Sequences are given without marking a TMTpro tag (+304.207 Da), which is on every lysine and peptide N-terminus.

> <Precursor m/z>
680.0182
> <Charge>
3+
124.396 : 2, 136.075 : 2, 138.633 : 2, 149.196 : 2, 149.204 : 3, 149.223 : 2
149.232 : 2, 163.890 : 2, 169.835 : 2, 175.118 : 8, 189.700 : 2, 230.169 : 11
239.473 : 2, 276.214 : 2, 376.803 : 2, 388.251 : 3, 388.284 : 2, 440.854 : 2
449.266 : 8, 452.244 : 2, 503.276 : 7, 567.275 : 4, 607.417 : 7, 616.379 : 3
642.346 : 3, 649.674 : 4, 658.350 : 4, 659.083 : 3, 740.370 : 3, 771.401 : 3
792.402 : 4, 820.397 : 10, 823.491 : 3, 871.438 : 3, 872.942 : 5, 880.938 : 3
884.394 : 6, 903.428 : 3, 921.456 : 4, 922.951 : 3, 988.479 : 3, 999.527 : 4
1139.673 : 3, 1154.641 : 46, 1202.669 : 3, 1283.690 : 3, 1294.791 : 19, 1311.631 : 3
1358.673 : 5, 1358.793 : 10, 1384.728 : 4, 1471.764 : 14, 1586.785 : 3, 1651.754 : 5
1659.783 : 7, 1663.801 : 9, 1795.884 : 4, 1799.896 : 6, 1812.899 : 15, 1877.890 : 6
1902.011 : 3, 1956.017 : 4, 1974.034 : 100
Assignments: 136.075 (imm Y); 175.118 (y1); 452.244 (b1); 503.276 (b2-CH4SO); 567.275 (b2); 607.417 (y2); 642.346 (y8^2+); 820.397 (b5-CH4SO); 823.491 (y4); 884.394 (b5); 988.479 (b7-CH4SO); 1154.641 (y7); 1283.690 (y8); 1384.728 (y9); 1471.764 (y10); 1586.785 (y11)
Proposed sequence: M[Oxidation]DSTEPAYSEKR (near certain)
Elemental formula: C74[13C]14H142N18[15N]4O30S | Observed mass: 2037.033 Da | Residues whose order the peaks leave open: P6-Y8, S9-E10

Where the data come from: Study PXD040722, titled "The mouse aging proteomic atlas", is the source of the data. Biological source: Mus musculus. Sample details: strain: C57BL/6J; genotype: wild type; mixed in run: ages 6, 15, 24 and 30 months. enzyme=trypsin. The mass spectrometer used for acquisition was Orbitrap Fusion Lumos.